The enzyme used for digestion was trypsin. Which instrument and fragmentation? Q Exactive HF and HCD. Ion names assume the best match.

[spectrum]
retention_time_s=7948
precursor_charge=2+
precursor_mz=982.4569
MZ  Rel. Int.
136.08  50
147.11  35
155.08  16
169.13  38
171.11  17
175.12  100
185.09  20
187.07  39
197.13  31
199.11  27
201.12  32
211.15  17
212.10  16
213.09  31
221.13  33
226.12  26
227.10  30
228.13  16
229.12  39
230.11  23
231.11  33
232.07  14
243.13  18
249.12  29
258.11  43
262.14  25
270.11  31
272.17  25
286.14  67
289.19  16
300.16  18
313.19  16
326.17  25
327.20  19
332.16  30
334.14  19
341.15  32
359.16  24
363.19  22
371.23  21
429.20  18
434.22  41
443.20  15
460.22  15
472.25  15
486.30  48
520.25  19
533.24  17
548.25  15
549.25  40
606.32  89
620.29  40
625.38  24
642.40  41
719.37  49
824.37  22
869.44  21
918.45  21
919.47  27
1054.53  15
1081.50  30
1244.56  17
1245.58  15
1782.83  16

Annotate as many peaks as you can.
- 136.08: immonium Y
- 147.11: y1
- 230.11: a3
- 258.11: b3
- 262.14: y2
- 334.14: internal-EGF
- 341.15: b4-H2O
- 359.16: b4
- 363.19: y3
- 434.22: y4
- 549.25: y5
- 620.29: y6
- 824.37: y8
- 1081.50: y11
- 1244.56: y12

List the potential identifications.
AGETFTLYGAEGFADATDK - very strong, 99%

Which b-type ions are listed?
b3 and b4.

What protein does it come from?
Ion transport domain-containing protein (CHLRE_09g397142v5, A0A2K3DEN8), residues 612 to 630.